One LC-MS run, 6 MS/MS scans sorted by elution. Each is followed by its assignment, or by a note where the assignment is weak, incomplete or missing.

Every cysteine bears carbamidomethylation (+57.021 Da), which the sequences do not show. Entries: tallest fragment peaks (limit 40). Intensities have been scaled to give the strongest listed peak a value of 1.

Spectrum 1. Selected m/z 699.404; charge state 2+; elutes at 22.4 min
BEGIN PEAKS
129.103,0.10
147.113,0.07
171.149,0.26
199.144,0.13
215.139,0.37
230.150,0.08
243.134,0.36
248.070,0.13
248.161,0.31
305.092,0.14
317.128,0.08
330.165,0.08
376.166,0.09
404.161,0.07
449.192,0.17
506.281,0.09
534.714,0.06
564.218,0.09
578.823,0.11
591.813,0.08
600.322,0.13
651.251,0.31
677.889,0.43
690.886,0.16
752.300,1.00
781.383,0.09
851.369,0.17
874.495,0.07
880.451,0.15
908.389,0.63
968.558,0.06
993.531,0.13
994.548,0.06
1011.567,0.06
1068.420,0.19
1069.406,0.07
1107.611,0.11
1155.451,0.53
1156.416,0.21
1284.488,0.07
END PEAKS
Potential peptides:
1. VVSTHEQ[+0.9840]VLRTK [favoured, 65%]
2. VVSTHEQVLRTK isolated at M+1 [outside chance, 25%]
What each peak is (best match): [(129.103, "y1-H2O"), (147.113, "y1"), (171.149, "a2"), (199.144, "b2"), (230.150, "y2-H2O"), (248.161, "y2"), (506.281, "y8 2+"), (591.813, "y10-NH3 2+"), (600.322, "y10 2+"), (690.886, "p-NH3 2+"), (874.495, "y7"), (1011.567, "y8")]

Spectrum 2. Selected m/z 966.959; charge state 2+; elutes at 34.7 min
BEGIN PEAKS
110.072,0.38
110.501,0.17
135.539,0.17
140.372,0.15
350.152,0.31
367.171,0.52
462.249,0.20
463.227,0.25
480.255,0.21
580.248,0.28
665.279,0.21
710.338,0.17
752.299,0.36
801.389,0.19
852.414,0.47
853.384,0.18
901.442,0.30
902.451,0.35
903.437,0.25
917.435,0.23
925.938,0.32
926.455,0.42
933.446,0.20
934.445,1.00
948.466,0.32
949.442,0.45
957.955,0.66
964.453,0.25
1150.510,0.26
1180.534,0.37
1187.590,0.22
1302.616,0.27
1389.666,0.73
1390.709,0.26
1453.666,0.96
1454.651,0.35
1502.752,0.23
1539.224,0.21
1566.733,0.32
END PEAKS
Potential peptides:
1. QTHISDTSVVLSM[+15.9949]DNNR [probable, 90%]
What each peak is: [(110.072, "imm H"), (350.152, "b3-NH3"), (367.171, "b3"), (462.249, "b4-H2O"), (463.227, "b4-NH3"), (480.255, "b4"), (665.279, "y5"), (752.299, "y6"), (801.389, "y7-CH4SO"), (852.414, "y15 2+"), (853.384, "b8-NH3"), (957.955, "p-H2O 2+"), (964.453, "y8"), (1389.666, "y13-CH4SO"), (1453.666, "y13"), (1502.752, "y14-CH4SO"), (1566.733, "y14")]

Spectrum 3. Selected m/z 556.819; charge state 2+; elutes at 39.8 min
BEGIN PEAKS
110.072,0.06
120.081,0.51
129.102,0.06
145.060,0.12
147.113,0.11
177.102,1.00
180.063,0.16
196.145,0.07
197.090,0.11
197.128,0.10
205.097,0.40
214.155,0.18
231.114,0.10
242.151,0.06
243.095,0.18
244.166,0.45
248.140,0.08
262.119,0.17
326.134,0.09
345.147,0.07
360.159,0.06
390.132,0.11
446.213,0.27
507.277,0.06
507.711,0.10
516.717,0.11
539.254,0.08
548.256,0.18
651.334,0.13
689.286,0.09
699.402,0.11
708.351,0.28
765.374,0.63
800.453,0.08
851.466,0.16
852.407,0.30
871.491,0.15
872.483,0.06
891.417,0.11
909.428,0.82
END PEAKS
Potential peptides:
1. QIATGGIIDPK [secure, 99%]
What each peak is: [(129.102, "y1-H2O"), (147.113, "y1"), (214.155, "a2"), (242.151, "b2"), (244.166, "y2"), (699.402, "y7"), (800.453, "y8"), (851.466, "b9-H2O"), (871.491, "y9")]

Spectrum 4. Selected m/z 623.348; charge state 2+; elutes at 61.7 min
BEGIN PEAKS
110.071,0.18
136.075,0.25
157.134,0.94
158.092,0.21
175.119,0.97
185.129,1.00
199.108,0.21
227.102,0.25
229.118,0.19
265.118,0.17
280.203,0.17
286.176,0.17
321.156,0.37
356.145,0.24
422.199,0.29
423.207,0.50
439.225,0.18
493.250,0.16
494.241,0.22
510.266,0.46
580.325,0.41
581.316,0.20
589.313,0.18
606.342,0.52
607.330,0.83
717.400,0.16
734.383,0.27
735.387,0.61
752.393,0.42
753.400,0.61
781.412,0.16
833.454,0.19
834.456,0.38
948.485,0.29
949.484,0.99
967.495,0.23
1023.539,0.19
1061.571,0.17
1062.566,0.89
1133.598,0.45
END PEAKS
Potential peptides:
1. LALDVE[-18.0106]IATYR [uncertain, 55%]
2. LALD[-18.0106]VEIATYR [outside chance, 15%]
What each peak is (best match): [(136.075, "imm Y"), (157.134, "a2"), (158.092, "y1-NH3"), (175.119, "y1"), (185.129, "b2"), (280.203, "b3-H2O"), (286.176, "int IAT"), (321.156, "y2-NH3"), (422.199, "y3-NH3"), (439.225, "y3"), (510.266, "y4"), (734.383, "y6"), (833.454, "y7"), (948.485, "y8"), (1061.571, "y9")]

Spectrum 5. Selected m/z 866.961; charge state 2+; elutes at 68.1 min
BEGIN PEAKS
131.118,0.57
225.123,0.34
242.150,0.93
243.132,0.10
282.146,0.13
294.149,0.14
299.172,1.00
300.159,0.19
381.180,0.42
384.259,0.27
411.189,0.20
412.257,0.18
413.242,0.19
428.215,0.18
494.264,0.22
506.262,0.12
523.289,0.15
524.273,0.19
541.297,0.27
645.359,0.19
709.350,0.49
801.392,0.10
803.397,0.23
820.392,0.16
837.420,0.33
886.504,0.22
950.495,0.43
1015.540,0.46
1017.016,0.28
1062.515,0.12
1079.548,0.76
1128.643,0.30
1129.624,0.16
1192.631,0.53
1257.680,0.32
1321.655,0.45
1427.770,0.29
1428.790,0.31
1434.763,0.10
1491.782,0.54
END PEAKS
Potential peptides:
1. LQGLEIELQSQLSM[+15.9949]K [uncertain, 50%]
2. IQGLEIELQSQLSM[+15.9949]K [uncertain, 50%]
What each peak is (best match): [(225.123, "b2-NH3"), (242.150, "b2"), (243.132, "int LE"), (282.146, "b3-NH3"), (294.149, "y2"), (299.172, "b3"), (300.159, "int GLE"), (381.180, "y3"), (384.259, "a4"), (412.257, "b4"), (413.242, "int GLEI"), (428.215, "int QGLE"), (494.264, "y4"), (523.289, "b5-H2O"), (524.273, "b5-NH3"), (541.297, "b5"), (645.359, "y6-CH4SO"), (709.350, "y6"), (820.392, "y7-NH3"), (837.420, "y7"), (886.504, "y8-CH4SO"), (950.495, "y8"), (1015.540, "y9-CH4SO"), (1062.515, "y9-NH3"), (1079.548, "y9"), (1192.631, "y10"), (1321.655, "y11"), (1427.770, "y13-CH4SO"), (1434.763, "y12"), (1491.782, "y13")]

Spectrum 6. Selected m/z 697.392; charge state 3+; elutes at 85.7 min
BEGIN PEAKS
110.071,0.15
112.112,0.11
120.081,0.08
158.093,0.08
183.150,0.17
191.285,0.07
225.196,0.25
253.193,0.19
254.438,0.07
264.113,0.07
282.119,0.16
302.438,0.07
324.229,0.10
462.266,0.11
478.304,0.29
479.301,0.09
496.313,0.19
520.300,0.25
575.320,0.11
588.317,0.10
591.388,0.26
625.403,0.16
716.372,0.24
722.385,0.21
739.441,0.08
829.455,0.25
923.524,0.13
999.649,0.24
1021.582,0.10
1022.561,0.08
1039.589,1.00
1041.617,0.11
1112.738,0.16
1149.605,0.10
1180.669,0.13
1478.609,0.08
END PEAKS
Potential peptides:
1. [+26.0157]-IIAATIENAQPILQIDNAR [outside chance, 35%]
What each peak is: [(112.112, "a1"), (158.093, "y1-NH3"), (225.196, "a2"), (253.193, "b2"), (324.229, "b3"), (478.304, "b5-H2O"), (496.313, "b5"), (520.300, "y9 2+"), (575.320, "y10-H2O 2+"), (588.317, "y5"), (591.388, "b6-H2O"), (716.372, "y6"), (829.455, "y7"), (923.524, "b9"), (1021.582, "y9-H2O"), (1022.561, "y9-NH3"), (1039.589, "y9")]

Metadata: The biological source of the sample is Homo sapiens. Protein digestion was performed with trypsin. Instrument and fragmentation method: Orbitrap Exploris 480, HCD.